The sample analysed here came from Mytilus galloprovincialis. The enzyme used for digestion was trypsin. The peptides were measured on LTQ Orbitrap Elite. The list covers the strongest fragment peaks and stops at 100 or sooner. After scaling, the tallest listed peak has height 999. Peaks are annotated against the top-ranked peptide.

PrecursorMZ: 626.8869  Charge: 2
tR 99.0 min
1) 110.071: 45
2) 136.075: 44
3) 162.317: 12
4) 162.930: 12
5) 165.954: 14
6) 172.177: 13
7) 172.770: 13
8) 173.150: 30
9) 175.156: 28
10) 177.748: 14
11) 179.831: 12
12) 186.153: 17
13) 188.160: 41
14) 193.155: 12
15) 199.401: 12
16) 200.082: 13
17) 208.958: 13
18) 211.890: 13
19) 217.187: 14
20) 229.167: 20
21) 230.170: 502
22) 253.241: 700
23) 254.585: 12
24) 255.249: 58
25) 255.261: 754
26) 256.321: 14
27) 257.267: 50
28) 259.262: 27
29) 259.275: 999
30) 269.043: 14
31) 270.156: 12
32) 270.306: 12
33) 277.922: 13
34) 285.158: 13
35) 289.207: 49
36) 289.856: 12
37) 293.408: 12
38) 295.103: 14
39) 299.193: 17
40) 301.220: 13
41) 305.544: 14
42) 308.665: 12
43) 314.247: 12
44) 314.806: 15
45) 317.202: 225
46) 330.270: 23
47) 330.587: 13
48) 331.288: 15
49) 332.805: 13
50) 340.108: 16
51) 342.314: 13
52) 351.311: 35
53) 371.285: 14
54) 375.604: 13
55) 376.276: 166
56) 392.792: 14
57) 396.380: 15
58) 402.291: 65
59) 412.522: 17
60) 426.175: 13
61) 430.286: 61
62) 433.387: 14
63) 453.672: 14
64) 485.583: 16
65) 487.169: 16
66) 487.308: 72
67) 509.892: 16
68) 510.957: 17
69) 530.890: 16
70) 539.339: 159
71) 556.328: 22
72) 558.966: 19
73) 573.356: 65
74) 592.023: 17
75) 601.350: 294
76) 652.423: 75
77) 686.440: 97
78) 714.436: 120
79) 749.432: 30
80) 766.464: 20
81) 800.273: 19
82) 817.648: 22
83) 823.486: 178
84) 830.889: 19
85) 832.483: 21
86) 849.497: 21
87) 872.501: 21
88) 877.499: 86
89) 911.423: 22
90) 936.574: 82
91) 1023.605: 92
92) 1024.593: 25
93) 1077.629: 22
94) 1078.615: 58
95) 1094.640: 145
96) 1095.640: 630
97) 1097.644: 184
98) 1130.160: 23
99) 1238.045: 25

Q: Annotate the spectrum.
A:
376.276 y1 +K[TMT6plex]
539.339 y2 +Y
652.423 y3 +I
766.464 y4 +N
823.486 y5 +G
936.574 y6 +I
317.202 b1 +[TMT6plex]-S
430.286 b2 +I
487.308 b3 +G
601.350 b4 +N
714.436 b5 +I
877.499 b6 +Y
749.432 y4-NH3
289.207 a1
402.291 a2
573.356 a4
686.440 a5
285.158 int. IGN
136.075 imm(Y)
230.170 intact tag

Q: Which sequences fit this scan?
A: [TMT6plex]-SIGNIYK[TMT6plex] - 0.99

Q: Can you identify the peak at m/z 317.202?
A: m/z 317.202 corresponds to b1, i.e. the first residue (S), charge 1+.